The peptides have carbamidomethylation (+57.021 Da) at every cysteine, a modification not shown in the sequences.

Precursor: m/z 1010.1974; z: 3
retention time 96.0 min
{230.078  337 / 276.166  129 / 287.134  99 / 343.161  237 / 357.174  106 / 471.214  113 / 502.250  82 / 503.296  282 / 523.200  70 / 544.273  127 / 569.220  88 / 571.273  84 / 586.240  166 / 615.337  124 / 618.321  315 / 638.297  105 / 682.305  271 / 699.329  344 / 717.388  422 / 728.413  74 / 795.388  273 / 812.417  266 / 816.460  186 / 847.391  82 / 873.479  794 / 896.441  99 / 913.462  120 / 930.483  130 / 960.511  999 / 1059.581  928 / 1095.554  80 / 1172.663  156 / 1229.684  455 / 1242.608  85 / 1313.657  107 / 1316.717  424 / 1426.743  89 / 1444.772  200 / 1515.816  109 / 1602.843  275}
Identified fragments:
230.078 b2
276.166 y2
287.134 internal-SAQ
343.161 b3
357.174 internal-LQD
471.214 b4
503.296 y4
569.220 b5-NH3
586.240 b5
618.321 y5
682.305 b6-NH3
699.329 b6
717.388 y6
795.388 b7-NH3
812.417 b7
816.460 y7
873.479 y8
896.441 b8-NH3
913.462 b8
960.511 y9
1059.581 y10
1172.663 y11
1229.684 y12
1313.657 b12
1316.717 y13
1426.743 b13
1444.772 y14
1515.816 y15
1602.843 y16
Potential peptides:
#1 DNLQDLITSLEAISAQSGIVSGVVDNLTR - 99%
Modified residues: none | Formula: C128H218N36O48 | Monoisotopic mass: 3027.5724 Da | Backbone bonds with an ion: 22 of 28 | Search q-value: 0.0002 | Source protein: Talin-2 (PSYICH_LOCUS14856, A0A9P0D632) | Protein's organism: Psylliodes chrysocephalus | Measured neutral mass: 3027.570 Da | Order not fixed by the main ion series: D1-N2, S9-A12, N26-L27, T28-R29

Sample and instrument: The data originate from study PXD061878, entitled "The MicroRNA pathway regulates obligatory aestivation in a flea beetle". Species: Psylliodes chrysocephalus. The protease here was trypsin. Which instrument and fragmentation? Q Exactive and HCD.